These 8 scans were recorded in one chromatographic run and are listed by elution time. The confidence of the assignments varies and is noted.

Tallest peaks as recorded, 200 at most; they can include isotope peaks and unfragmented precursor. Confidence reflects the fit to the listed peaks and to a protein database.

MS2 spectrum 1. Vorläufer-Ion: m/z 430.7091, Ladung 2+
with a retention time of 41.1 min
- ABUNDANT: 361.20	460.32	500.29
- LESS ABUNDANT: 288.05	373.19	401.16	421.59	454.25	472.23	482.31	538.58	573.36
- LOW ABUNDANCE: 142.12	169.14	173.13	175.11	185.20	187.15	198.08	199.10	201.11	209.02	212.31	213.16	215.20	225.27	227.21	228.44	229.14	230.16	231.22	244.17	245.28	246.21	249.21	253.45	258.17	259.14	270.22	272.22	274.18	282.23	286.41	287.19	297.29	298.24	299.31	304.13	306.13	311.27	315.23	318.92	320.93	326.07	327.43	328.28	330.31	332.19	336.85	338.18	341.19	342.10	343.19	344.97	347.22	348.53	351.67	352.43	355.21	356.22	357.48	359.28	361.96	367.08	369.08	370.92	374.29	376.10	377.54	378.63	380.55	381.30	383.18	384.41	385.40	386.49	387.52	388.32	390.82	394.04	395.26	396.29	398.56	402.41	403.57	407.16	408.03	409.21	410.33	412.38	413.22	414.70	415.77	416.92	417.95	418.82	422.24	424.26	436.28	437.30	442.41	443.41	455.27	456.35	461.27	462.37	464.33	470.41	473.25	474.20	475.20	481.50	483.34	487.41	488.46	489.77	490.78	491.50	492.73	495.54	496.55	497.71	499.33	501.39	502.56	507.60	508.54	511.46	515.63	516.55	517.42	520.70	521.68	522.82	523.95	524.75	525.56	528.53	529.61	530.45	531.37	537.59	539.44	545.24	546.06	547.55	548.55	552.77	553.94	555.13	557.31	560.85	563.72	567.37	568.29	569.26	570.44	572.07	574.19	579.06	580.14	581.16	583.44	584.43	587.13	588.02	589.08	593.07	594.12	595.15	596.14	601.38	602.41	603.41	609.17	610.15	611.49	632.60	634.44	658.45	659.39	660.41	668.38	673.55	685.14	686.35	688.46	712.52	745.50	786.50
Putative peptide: N[Deamidated]GDLVGER
P(correct): 99%
Other contenders: none
PTMs: deamidation on N1 | Precursor error: +0.1 ppm | Share of listed intensity explained: 60% | Bond coverage: 7 of 7 | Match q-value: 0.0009 | Order not shown by the fragments: none
Peak annotations: 304.13 y_2, 361.20 y_3, 460.32 y_4, 573.36 y_5, 688.46 y_6, 745.50 y_7, 173.13 b_2, 288.05 b_3, 401.16 b_4, 500.29 b_5, 686.35 b_7, 383.18 b_4-H2O, 482.31 b_5-H2O, 472.23 a_5, 373.19 y_7++ or a_4, 421.59 precursor-H2O++, 461.27 y_4 M+1, 483.34 b_5-H2O M+1, 501.39 b_5 M+1, 574.19 y_5 M+1

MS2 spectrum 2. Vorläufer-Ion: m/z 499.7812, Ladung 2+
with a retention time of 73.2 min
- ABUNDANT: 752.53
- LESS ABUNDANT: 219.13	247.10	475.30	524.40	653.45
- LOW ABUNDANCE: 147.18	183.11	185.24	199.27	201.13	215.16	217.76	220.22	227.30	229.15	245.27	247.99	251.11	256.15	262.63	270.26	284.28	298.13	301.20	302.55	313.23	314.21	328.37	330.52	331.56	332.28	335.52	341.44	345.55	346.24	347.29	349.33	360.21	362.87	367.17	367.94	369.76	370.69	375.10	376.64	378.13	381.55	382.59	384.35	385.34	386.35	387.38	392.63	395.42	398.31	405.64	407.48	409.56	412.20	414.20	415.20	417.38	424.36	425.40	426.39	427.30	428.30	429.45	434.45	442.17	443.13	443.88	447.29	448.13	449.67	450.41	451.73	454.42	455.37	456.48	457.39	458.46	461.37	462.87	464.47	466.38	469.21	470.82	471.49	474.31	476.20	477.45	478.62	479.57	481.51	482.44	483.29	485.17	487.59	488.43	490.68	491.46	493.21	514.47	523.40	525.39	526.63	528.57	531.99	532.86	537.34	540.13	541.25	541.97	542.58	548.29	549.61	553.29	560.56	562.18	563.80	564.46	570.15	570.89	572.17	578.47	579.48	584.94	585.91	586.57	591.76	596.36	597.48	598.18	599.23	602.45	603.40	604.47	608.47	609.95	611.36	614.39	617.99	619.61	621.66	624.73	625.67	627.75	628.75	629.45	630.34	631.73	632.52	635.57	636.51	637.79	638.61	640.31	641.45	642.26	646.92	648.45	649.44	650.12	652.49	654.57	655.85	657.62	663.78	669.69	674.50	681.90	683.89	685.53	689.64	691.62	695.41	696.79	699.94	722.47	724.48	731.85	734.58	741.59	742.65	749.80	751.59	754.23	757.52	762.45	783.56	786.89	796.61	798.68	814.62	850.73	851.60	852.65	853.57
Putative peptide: FVVEPLER[Label:13C(6)15N(4)]
P(correct): 85%
Other contenders: none
PTMs: a heavy SILAC label on R8 | Precursor error: +0.6 ppm | Share of listed intensity explained: 74% | Bond coverage: 3 of 7 | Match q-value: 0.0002 | Order not shown by the fragments: F1-V2, P5-R8
Peak annotations: 524.40 y_4, 653.45 y_5, 752.53 y_6, 247.10 b_2, 346.24 b_3, 475.30 b_4, 229.15 b_2-H2O, 219.13 a_2, 447.29 a_4, 476.20 b_4 M+1, 525.39 y_4 M+1, 654.57 y_5 M+1

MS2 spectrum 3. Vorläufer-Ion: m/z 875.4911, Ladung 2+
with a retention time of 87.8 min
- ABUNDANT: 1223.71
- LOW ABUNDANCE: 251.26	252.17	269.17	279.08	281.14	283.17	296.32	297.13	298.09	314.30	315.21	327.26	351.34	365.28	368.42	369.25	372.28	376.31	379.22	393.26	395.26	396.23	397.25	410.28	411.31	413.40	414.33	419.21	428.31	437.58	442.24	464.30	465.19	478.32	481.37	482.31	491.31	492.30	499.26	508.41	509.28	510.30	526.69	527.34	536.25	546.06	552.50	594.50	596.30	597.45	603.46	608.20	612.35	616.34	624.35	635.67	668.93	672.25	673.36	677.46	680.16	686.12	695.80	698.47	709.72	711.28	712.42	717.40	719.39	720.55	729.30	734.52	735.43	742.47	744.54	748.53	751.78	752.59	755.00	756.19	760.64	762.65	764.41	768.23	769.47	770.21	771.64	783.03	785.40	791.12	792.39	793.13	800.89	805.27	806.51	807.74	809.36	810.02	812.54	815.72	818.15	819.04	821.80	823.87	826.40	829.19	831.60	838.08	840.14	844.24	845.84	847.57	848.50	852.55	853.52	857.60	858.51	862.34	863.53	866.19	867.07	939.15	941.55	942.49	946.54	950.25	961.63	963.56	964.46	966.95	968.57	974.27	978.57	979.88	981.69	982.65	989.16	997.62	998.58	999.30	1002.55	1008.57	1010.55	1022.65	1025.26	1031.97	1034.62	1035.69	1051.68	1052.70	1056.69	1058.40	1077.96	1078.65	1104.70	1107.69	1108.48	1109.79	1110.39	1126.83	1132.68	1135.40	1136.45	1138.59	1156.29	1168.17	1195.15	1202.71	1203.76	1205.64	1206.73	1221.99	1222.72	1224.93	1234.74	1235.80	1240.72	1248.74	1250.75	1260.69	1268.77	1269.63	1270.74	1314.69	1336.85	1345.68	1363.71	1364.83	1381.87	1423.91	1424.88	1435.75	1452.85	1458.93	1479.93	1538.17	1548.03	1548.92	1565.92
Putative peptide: LVNSLPQGATATDLALR[Label:13C(6)15N(4)]
P(correct): 99%
Other contenders: none
PTMs: a heavy SILAC label on R17 | Precursor error: +0.9 ppm | Share of listed intensity explained: 59% | Bond coverage: 7 of 16 | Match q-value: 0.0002 | Order not shown by the fragments: L1-N3, P6-Q7, G8-T10, T12-D13, L14-R17
Peak annotations: 482.31 y_4, 698.47 y_6, 769.47 y_7, 998.58 y_10, 1223.71 y_12, 612.35 y_12++, 668.93 y_13++, 1423.91 y_14, 527.34 b_5, 1205.64 y_12-H2O, 509.28 b_5-H2O, 499.26 a_5, 1206.73 y_12-H2O M+1, 1424.88 y_14 M+1

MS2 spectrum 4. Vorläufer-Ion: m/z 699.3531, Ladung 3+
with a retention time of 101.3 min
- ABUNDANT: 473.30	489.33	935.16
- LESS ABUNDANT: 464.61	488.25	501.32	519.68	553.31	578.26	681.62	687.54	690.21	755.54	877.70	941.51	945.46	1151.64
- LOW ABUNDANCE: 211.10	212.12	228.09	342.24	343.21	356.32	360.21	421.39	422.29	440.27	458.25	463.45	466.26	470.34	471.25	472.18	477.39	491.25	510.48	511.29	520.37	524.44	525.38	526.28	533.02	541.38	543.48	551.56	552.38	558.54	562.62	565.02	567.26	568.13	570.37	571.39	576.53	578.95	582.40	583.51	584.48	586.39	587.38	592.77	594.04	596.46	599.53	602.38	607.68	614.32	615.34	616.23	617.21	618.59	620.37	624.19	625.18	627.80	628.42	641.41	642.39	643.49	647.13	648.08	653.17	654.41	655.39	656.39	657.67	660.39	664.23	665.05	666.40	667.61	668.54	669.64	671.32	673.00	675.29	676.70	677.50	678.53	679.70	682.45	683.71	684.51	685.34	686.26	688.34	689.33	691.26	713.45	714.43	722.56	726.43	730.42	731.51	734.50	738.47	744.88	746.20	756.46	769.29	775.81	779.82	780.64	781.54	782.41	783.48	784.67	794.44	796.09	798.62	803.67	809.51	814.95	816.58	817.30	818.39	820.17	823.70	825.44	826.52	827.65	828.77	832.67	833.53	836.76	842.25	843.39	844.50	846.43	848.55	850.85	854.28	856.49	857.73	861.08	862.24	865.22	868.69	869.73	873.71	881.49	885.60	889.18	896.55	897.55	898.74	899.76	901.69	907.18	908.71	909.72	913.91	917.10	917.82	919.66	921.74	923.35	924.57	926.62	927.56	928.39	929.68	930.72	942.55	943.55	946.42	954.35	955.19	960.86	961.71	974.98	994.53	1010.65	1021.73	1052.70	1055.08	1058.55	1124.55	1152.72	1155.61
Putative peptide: [Carbamidomethyl]-GLDDEVRVPLPNGGEMNVK
P(correct): 70%
Other contenders: none
Peak annotations: 360.21 y_3, 491.25 y_4, 945.46 y_9, 1155.61 y_11, 578.26 y_11++, 755.54 y_14++, 877.70 y_16++, 935.16 y_17++, 686.26 b_6, 941.51 b_8, 519.68 b_9++, 1151.64 b_10, 681.62 b_12++, 464.61 y_9-H2O++ or y_9-NH3++, 473.30 y_9++ or y_4-H2O, 942.55 b_8 M+1, 946.42 y_9 M+1, 1152.72 b_10 M+1

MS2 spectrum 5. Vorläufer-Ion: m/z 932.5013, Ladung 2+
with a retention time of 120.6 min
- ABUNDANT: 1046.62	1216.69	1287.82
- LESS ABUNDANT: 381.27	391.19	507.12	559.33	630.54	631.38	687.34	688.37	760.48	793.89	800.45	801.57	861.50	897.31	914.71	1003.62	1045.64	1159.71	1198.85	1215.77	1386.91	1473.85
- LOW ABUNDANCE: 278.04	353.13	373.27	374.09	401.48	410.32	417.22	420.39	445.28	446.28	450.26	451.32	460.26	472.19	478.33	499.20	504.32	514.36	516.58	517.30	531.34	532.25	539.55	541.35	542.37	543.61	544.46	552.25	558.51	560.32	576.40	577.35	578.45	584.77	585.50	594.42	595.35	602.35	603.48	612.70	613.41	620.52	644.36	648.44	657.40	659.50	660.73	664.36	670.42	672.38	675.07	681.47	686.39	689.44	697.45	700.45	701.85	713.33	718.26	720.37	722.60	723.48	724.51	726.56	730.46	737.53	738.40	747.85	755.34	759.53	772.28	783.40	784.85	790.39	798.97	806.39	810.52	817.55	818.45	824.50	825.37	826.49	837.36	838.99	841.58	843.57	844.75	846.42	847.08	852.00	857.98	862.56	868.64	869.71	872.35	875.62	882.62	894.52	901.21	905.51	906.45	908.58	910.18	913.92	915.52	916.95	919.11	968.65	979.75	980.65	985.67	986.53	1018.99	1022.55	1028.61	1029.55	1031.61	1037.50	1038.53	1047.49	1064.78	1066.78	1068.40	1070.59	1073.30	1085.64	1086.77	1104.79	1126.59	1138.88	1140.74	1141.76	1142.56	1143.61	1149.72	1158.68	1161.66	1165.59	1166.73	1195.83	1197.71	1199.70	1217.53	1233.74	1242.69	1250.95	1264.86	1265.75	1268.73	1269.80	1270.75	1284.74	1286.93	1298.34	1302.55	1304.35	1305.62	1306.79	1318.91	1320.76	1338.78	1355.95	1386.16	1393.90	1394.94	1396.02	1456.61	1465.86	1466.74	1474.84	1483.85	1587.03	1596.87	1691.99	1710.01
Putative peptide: NYLSVAGLNATESYLLK[Label:13C(6)15N(2)]
P(correct): 99%
Other contenders: none
PTMs: a heavy SILAC label on K17 | Precursor error: +0.6 ppm | Share of listed intensity explained: 51% | Bond coverage: 14 of 16 | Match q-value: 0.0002 | Order not shown by the fragments: N1-Y2, N9-A10
Peak annotations: 381.27 y_3, 544.46 y_4, 760.48 y_6, 861.50 y_7, 1046.62 y_9, 1159.71 y_10, 1216.69 y_11, 1287.82 y_12, 1386.91 y_13, 1473.85 y_14, 793.89 y_15++, 391.19 b_3, 478.33 b_4, 577.35 b_5, 648.44 b_6, 818.45 b_8, 1003.62 b_10, 1233.74 b_12, 1320.76 b_13, 1483.85 b_14, 1596.87 b_15, 1710.01 b_16, 613.41 y_5-H2O, 1028.61 y_9-H2O, 1141.76 y_10-H2O, 1269.80 y_12-H2O, 1270.75 y_12-NH3, 373.27 b_3-H2O, 460.26 b_4-H2O, 559.33 b_5-H2O, 687.34 b_7-H2O, 800.45 b_8-H2O, 801.57 b_8-NH3, 1215.77 b_12-H2O, 1466.74 b_14-NH3, 1691.99 b_16-H2O, 631.38 b_6-NH3 or y_5, 862.56 y_7 M+1, 1047.49 y_9 M+1, 1217.53 y_11 M+1, 1474.84 y_14 M+1

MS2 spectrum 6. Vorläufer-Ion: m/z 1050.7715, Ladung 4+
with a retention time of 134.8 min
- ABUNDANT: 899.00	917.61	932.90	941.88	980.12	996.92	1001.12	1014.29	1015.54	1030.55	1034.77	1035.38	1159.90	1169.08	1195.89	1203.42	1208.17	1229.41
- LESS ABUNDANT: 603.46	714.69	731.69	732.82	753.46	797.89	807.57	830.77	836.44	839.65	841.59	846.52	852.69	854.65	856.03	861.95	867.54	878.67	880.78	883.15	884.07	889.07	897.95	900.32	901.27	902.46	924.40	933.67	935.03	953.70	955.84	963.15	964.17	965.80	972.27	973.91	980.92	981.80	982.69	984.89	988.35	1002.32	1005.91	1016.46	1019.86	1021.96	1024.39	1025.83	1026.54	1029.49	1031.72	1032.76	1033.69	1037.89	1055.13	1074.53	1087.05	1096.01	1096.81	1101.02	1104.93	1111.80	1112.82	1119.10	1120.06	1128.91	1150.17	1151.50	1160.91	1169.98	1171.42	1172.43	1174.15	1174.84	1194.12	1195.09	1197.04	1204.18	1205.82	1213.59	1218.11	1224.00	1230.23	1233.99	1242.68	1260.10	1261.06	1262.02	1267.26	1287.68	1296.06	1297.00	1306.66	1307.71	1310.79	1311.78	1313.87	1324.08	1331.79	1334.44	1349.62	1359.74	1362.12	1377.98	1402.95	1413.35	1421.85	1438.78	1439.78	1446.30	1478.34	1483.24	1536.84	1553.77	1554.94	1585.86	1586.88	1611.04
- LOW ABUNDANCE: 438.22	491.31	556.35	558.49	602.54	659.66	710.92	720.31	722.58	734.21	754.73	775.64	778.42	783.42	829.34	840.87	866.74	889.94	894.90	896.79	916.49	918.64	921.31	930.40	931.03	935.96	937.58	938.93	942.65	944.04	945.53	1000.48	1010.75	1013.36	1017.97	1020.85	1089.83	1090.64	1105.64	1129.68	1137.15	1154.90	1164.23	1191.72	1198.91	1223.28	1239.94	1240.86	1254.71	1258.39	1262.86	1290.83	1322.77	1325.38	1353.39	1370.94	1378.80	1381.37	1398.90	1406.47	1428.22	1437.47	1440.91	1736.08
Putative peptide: VTNSITHNISQNEDKISQVVQWSNVAM[Oxidation]EIADKWQNR as its M+1 isotope
P(correct): 40%
Other contenders: VTNSITHNISQNEDKISQVVQWSN[Deamidated]VAM[Oxidation]EIADKWQNR (20%); VTNSITHNISQNEDKISQVVQ[Deamidated]WSNVAM[Oxidation]EIADKWQNR (15%); VTNSITHNISQNEDKISQ[Deamidated]VVQWSNVAM[Oxidation]EIADKWQNR (5%)
Peak annotations for the leading candidate: 603.46 y_4, 731.69 y_5, 846.52 y_6, 917.61 y_7, 1030.55 y_8, 1306.66 y_10, 1377.98 y_11, 1203.42 y_20++, 1260.10 y_21++, 1324.08 y_22++, 1381.37 y_23++, 1229.41 y_31+++, 753.46 b_7, 867.54 b_8, 1438.78 b_13, 1553.77 b_14, 1005.91 b_18++, 1055.13 b_19++, 1104.93 b_20++, 1169.08 b_21++, 1014.29 b_27+++, 1536.84 b_14-NH3, 941.88 b_17++ or b_25+++, 1159.90 y_19++ or y_9, 732.82 y_5 M+1, 918.64 y_7 M+1, 1031.72 y_8 M+1, 1307.71 y_10 M+1, 1378.80 y_11 M+1, 1554.94 b_14 M+1

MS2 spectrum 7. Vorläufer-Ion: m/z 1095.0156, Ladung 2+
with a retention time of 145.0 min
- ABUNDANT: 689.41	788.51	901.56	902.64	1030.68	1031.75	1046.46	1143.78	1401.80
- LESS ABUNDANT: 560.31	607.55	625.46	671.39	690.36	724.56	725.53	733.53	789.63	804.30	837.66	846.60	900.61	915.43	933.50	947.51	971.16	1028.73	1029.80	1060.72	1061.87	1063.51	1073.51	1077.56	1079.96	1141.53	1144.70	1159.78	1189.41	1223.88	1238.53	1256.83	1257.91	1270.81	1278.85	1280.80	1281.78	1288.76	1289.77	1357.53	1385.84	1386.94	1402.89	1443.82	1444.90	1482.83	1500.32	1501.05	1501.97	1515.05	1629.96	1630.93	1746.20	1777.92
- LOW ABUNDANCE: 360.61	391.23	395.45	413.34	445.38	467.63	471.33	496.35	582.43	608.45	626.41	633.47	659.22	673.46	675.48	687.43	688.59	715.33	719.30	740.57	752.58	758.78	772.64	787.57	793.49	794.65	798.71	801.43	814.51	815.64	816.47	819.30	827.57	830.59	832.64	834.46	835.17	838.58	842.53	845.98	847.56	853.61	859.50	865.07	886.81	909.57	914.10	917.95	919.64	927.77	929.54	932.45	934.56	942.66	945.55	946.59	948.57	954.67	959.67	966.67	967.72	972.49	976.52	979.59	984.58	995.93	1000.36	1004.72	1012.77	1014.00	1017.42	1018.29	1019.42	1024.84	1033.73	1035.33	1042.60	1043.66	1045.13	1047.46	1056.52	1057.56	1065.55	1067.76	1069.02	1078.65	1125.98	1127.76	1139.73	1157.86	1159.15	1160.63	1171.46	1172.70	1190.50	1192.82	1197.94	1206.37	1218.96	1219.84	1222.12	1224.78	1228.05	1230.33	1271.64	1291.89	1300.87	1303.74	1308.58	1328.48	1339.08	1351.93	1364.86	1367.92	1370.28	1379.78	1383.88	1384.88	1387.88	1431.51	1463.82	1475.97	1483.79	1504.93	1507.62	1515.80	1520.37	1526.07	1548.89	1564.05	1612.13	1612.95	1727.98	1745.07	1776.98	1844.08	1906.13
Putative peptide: VDMVDDEELLELVEM[Oxidation]EVR[Label:13C(6)15N(4)]
P(correct): 99%
Other contenders: none
PTMs: oxidation on M15 and a heavy SILAC label on R18 | Precursor error: +0.5 ppm | Share of listed intensity explained: 47% | Bond coverage: 12 of 17 | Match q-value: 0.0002 | Order not shown by the fragments: V1-M3, E14-M15, E16-R18
Peak annotations: 413.34 y_3, 689.41 y_5, 788.51 y_6, 901.56 y_7, 1030.68 y_8, 1143.78 y_9, 1256.83 y_10, 1385.84 y_11, 1629.96 y_13, 1844.08 y_15, 445.38 b_4, 675.48 b_6, 804.30 b_7, 933.50 b_8, 1046.46 b_9, 1159.78 b_10, 1288.76 b_11, 1401.80 b_12, 1776.98 b_15, 671.39 y_5-H2O, 1367.92 y_11-H2O, 915.43 b_8-H2O, 1482.83 b_13-H2O, 560.31 y_4 or b_5, 690.36 y_5 M+1, 789.63 y_6 M+1, 902.64 y_7 M+1, 934.56 b_8 M+1, 1031.75 y_8 M+1, 1047.46 b_9 M+1, 1144.70 y_9 M+1, 1160.63 b_10 M+1, 1257.91 y_10 M+1, 1289.77 b_11 M+1, 1386.94 y_11 M+1, 1402.89 b_12 M+1, 1483.79 b_13-H2O M+1, 1630.93 y_13 M+1

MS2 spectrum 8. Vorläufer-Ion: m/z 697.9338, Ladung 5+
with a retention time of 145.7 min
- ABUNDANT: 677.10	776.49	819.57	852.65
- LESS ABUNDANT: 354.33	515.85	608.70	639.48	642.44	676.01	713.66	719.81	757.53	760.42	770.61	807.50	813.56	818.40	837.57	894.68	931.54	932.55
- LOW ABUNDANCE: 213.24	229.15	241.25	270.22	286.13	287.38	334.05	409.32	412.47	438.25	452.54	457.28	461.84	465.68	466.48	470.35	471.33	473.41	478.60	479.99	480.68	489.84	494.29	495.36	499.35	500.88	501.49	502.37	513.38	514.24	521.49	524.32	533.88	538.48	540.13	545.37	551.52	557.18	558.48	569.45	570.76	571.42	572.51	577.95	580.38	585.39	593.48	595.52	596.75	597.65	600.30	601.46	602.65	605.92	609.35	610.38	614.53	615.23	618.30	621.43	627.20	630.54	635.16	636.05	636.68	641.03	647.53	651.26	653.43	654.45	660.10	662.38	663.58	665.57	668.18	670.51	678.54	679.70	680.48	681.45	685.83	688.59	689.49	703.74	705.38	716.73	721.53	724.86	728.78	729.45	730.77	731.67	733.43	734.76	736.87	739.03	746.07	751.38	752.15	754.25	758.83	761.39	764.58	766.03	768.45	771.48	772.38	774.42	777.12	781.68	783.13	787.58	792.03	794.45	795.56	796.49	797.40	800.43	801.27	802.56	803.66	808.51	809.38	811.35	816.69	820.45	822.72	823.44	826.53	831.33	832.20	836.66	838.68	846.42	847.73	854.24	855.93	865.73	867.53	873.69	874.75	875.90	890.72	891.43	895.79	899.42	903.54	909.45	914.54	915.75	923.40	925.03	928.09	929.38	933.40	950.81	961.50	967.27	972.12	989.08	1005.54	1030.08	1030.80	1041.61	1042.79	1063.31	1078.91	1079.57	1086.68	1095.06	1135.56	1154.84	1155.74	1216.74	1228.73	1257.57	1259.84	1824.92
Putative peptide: [Carbamidomethyl]-VLNDDFGLVEGLMTTIHAYTGDQNTQDAPHR
P(correct): 65%
Other contenders: none
Peak annotations: 409.32 y_3, 855.93 y_15++, 642.44 y_17+++, 676.01 y_18+++, 719.81 y_19+++, 1135.56 y_20++, 757.53 y_20+++, 776.49 y_21+++, 819.57 y_22+++, 852.65 y_23+++, 818.40 b_7, 931.54 b_8, 515.85 b_9++, 807.50 y_7-NH3, 713.66 y_19-H2O+++, 770.61 y_21-H2O+++, 813.56 y_22-H2O+++, 800.43 b_7-H2O, 608.70 y_16+++ or b_11++, 808.51 y_7-NH3 M+1, 932.55 b_8 M+1

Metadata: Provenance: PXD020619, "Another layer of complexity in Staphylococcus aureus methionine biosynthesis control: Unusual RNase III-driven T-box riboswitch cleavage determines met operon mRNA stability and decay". The sample originates from Staphylococcus aureus subsp. aureus str. Newman. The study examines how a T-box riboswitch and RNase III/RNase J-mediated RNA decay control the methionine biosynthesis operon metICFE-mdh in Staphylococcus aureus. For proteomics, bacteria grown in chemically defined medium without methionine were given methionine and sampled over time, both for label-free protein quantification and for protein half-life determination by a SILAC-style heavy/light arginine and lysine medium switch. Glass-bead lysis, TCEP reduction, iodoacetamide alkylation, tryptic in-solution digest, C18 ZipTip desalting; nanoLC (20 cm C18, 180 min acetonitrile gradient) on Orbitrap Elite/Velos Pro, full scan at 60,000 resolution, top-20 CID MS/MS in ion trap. Digest: trypsin. For these spectra the fragmentation method was CID. MS2 resolution: low (0.5 m/z tolerance).